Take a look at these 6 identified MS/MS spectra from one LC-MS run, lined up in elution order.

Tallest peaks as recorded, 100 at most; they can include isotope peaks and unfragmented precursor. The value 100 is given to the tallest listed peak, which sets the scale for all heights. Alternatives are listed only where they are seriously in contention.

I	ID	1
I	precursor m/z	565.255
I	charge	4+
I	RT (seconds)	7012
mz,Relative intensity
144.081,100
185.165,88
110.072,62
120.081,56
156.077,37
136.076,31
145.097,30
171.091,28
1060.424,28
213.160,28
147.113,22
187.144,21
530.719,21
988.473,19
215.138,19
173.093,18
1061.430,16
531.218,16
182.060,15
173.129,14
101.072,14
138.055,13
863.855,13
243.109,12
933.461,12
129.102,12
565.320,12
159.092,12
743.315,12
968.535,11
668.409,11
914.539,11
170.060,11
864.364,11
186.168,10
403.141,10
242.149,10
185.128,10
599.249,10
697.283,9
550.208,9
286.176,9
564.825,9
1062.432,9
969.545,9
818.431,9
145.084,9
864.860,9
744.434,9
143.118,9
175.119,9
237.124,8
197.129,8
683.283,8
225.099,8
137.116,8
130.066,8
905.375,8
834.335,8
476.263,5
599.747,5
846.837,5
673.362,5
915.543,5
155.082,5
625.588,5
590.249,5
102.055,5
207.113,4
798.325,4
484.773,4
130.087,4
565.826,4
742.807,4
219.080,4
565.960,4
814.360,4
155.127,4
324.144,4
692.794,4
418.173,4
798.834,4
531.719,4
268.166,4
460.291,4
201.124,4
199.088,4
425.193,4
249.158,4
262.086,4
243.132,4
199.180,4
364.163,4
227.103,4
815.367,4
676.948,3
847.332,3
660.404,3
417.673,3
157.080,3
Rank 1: VLTAM(+15.99)NQTWHPEHFFC(+57.02)SH (confidence 0.99)
Source protein: Leupaxin (LPXN, O60711); Organism: Homo sapiens
Annotation: immonium Q = 101.072; immonium E = 102.055; immonium H = 110.072; immonium F = 120.081; y1 = 156.077; y1 13C = 157.080; immonium W = 159.092; a2 = 185.165; a2 13C = 186.168; b2 = 213.160; y2-18 = 225.099; y2 = 243.109; int LTA-18 = 268.166; int LTA = 286.176; int HPE = 364.163; y3 = 403.141; y6^2 = 417.673; int TWH = 425.193; y8^2 = 530.719; y8^2 13C = 531.218; y8^2 13C2 = 531.719; y4 = 550.208; y9-18^2 = 590.249; y9^2 = 599.249; y9^2 13C = 599.747; y10-18^2 = 683.283; y5 = 697.283; y11^2 = 742.807; y12-17^2 = 798.325; y6 = 834.335; y13^2 = 863.855; y13^2 13C = 864.364; y13^2 13C2 = 864.860; y8 = 1060.424; y8 13C = 1061.430; y8 13C2 = 1062.432

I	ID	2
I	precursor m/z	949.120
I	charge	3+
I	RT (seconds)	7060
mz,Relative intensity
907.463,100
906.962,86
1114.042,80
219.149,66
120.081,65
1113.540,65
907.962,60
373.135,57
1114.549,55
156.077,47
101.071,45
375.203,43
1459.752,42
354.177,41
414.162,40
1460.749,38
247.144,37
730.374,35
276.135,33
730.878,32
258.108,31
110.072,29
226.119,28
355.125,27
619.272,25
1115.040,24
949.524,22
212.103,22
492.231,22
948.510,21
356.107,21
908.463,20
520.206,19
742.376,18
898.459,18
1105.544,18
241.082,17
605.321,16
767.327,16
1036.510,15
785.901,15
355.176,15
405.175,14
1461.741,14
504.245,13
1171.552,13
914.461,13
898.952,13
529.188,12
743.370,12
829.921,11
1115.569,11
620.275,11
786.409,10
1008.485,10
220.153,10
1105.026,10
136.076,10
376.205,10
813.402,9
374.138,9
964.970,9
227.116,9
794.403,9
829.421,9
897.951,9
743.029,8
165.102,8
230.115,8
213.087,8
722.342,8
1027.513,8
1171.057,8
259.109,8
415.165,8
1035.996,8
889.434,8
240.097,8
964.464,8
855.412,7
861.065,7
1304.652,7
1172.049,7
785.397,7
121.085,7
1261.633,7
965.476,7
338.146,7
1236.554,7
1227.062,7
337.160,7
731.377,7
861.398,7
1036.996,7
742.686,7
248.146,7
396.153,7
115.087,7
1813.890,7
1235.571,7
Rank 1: VFQEDPNSDPQQPTFSLTAHLHQAH picked at isotope +1 (confidence 0.90)
Source protein: Probable cytosolic iron-sulfur protein assembly protein CIAO1 (CIAO1, O76071); Organism: Homo sapiens
Annotation: immonium Q = 101.071; immonium H = 110.072; immonium F = 120.081; immonium F 13C = 121.085; y1 = 156.077; int PN = 212.103; int DP = 213.087; a2 = 219.149; a2 13C = 220.153; int PQ = 226.119; y2 = 227.116; int QE-28 = 230.115; int QE-18 = 240.097; b2 = 247.144; b2 13C = 248.146; int QE = 258.108; int QE 13C = 259.109; int FQ = 276.135; y3-18 = 337.160; y3-17 = 338.146; int PQQ = 354.177; int QED-18 = 355.125; y3 = 355.176; int QED = 373.135; int QED 13C = 374.138; b3 = 375.203; b3 13C = 376.205; int FQE = 405.175; int DPNS = 414.162; int DPNS 13C = 415.165; y4 = 492.231; b4 = 504.245; int FQED = 520.206; y5 = 605.321; b5 = 619.272; b5 13C = 620.275; y13^2 = 730.374; y13^2 13C = 730.878; y13^2 13C2 = 731.377; y6 = 742.376; y14-18^2 = 785.397; y14-17^2 = 785.901; y14-17^2 13C = 786.409; y14^2 = 794.403; y7 = 813.402; y16-18^2 = 897.951; y16-17^2 = 898.459; y16^2 = 906.962; y16^2 13C = 907.463; y16^2 13C2 = 907.962; y16^2 13C3 = 908.463; y8 = 914.461; y17^2 = 964.464; y17^2 13C = 964.970; y17^2 13C2 = 965.476; y20-17^2 = 1105.026; y20^2 = 1113.540; y20^2 13C = 1114.042; y20^2 13C2 = 1114.549; y21^2 = 1171.057; y21^2 13C = 1171.552; y21^2 13C2 = 1172.049; y22-17^2 = 1227.062; y22^2 = 1235.571; y11 = 1261.633; y13 = 1459.752; y13 13C = 1460.749; y13 13C2 = 1461.741

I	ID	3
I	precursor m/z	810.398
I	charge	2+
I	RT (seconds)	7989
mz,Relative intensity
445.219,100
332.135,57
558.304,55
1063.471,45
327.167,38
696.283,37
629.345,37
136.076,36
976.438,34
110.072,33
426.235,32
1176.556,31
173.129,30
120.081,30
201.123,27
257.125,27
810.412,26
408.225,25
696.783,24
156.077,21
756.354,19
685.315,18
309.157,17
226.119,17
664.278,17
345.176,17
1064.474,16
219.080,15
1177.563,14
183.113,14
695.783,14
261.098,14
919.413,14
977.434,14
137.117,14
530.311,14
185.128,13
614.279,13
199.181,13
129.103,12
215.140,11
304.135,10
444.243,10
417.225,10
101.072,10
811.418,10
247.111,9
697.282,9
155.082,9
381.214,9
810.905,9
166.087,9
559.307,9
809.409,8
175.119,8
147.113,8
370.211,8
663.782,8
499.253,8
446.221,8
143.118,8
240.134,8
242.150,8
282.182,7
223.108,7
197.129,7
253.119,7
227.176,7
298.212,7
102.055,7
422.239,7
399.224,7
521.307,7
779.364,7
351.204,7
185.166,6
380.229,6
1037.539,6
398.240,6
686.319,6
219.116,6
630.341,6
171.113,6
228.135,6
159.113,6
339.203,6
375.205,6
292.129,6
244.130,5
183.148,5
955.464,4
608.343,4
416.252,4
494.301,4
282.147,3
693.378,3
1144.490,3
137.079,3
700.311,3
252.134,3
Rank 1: GSVTVLSGYAADEITH (confidence 0.99)
Source protein: RNA demethylase ALKBH5 (ALKBH5, Q6P6C2); Organism: Homo sapiens
Annotation: immonium E = 102.055; immonium H = 110.072; immonium Y = 136.076; immonium Y 13C = 137.079; y1 = 156.077; b3-18 = 226.119; b3 = 244.130; y2 = 257.125; int GYA = 292.129; b4-18 = 327.167; b4 = 345.176; y3 = 370.211; a5 = 416.252; b5-18 = 426.235; b5 = 444.243; y4 = 499.253; y5 = 614.279; y6 = 685.315; y6 13C = 686.319; y7 = 756.354; y8 = 919.413; y9 = 976.438; y9 13C = 977.434; y10 = 1063.471; y10 13C = 1064.474; y11 = 1176.556; y11 13C = 1177.563

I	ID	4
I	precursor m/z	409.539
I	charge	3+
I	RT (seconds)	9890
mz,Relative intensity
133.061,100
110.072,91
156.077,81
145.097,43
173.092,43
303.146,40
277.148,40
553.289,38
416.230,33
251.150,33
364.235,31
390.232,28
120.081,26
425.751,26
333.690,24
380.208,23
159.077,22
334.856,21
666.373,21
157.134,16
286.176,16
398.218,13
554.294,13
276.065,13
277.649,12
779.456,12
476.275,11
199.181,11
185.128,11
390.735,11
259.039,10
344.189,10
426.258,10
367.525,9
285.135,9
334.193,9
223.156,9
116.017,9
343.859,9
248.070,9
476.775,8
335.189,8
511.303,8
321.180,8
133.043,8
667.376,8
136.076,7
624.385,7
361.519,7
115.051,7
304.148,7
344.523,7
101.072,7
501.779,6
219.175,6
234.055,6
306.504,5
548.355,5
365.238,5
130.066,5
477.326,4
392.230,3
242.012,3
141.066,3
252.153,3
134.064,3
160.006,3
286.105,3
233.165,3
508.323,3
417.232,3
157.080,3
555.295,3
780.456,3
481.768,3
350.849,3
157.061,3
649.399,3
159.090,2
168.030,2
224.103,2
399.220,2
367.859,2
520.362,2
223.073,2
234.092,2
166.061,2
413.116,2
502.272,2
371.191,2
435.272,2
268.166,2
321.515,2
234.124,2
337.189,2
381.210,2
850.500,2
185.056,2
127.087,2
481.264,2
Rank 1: DC(+57.02)TALLHLFH (confidence 0.99)
Source protein: FAD synthase (FLAD1, Q8NFF5); Organism: Homo sapiens
Annotation: immonium H = 110.072; immonium F = 120.081; immonium C(cam) = 133.043; int TA-28 = 145.097; y1 = 156.077; y1 13C = 157.080; int AL-28 = 157.134; int TA = 173.092; int AL = 185.128; int LH-28 = 223.156; a2 = 248.070; int LH = 251.150; int LH 13C = 252.153; int TAL-18 = 268.166; b2 = 276.065; y4^2 = 277.148; y4^2 13C = 277.649; y2-18 = 285.135; int TAL = 286.176; y2 = 303.146; y2 13C = 304.148; y5^2 = 333.690; y5^2 13C = 334.193; int LLH = 364.235; int LLH 13C = 365.238; y6^2 = 390.232; y6^2 13C = 390.735; y3-18 = 398.218; y3-18 13C = 399.220; y3 = 416.230; y3 13C = 417.232; y7^2 = 425.751; int ALLH = 435.272; y8^2 = 476.275; y8^2 13C = 476.775; int LHLF = 511.303; y4 = 553.289; y4 13C = 554.294; y4 13C2 = 555.295; y5 = 666.373; y5 13C = 667.376; y6 = 779.456; y6 13C = 780.456; y7 = 850.500

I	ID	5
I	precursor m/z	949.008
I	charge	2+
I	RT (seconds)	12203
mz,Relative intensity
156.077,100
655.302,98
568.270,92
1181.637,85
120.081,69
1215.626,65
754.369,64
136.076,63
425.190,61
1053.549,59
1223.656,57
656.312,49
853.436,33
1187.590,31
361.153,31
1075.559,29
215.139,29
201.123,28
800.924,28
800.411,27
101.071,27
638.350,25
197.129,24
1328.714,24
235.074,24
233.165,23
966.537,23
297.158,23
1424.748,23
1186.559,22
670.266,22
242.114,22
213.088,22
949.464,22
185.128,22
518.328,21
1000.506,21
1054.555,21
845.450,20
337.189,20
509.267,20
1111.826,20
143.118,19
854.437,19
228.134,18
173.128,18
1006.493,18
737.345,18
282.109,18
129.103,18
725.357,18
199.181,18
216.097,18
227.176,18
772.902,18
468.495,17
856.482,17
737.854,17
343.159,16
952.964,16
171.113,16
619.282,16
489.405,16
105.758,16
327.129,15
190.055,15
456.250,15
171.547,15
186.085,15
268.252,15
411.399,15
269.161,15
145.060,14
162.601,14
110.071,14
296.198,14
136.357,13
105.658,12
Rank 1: TATSLAEGLSLVVSPDSIH (confidence 0.99)
Source protein: Transmembrane protein 43 (TMEM43, Q9BTV4); Organism: Homo sapiens
Annotation: immonium H = 110.071; y1 = 156.077; y2 = 269.161; b4-18 = 343.159; y5 = 568.270; y6 = 655.302; y7 = 754.369; y8 = 853.436; y8 13C = 854.437; y10 = 1053.549; y10 13C = 1054.555; y12 = 1223.656

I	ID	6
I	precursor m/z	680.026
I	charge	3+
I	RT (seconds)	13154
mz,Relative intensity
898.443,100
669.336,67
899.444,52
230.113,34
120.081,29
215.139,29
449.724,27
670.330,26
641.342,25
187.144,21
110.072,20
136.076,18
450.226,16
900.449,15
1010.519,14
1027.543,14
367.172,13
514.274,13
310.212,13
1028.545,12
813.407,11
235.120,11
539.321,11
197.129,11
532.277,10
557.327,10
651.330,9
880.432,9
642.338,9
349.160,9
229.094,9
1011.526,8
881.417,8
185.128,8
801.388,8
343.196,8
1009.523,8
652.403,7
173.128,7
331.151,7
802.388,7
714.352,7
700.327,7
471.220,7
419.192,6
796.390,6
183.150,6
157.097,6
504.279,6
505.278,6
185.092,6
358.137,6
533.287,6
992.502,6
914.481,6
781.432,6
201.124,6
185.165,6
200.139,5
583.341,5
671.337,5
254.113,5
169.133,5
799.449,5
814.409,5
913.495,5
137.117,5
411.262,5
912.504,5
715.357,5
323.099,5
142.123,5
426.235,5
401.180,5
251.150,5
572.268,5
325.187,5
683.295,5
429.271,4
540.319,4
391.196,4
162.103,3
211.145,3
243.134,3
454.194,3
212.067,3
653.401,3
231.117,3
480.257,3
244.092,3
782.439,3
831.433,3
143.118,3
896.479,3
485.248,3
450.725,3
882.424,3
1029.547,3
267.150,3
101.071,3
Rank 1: LTITQLENNIPSSFLHPN (confidence 0.99)
Source protein: Nucleosome-remodeling factor subunit BPTF (BPTF, Q12830); Organism: Homo sapiens
Annotation: immonium Q = 101.071; immonium H = 110.072; immonium F = 120.081; int PS-28 = 157.097; int IP-28 = 183.150; int PS = 185.092; a2 = 187.144; b2-18 = 197.129; int IP = 211.145; b2 = 215.139; int NN = 229.094; y2 = 230.113; y2 13C = 231.117; int HP = 235.120; int LE = 243.134; int EN = 244.092; int LH = 251.150; b3-18 = 310.212; int NIP = 325.187; int ITQ = 343.196; y3-18 = 349.160; int ENN = 358.137; y3 = 367.172; b4-18 = 411.262; int PSSF = 419.192; b4 = 429.271; y8^2 = 449.724; y8^2 13C = 450.226; y8^2 13C2 = 450.725; int LENN = 471.220; y4 = 480.257; int SFLH = 485.248; int PSSFL = 532.277; b5-18 = 539.321; b5 = 557.327; b6-18 = 652.403; b6-18 13C = 653.401; int PSSFLH = 669.336; y6 = 714.352; y6 13C = 715.357; y14-18^2 = 796.390; b7 = 799.449; y7 = 801.388; y7 13C = 802.388; y8-18 = 880.432; y8-17 = 881.417; y8-17 13C = 882.424; b8-17 = 896.479; y8 = 898.443; y8 13C = 899.444; y8 13C2 = 900.449; b8 = 913.495; b9-18 = 1009.523; b9-17 = 1010.519; b9-17 13C = 1011.526; b9 = 1027.543; b9 13C = 1028.545; b9 13C2 = 1029.547

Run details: The biological source of the sample is Homo sapiens. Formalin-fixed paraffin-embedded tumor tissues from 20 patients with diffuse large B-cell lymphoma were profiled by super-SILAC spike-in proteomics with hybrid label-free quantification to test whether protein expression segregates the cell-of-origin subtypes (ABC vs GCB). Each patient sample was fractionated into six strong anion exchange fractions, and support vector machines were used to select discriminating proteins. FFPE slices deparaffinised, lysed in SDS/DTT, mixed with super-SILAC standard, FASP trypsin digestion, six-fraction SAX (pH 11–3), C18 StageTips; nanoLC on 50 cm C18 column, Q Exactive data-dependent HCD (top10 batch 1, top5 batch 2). Experimental condition: material: formalin-fixed paraffin-embedded tumor tissue; clinical group: diffuse large B-cell lymphoma; mixed: patient tumor and super-SILAC cell line standard; extract: tryptic peptides, strong anion exchange fractionation. These are HCD spectra.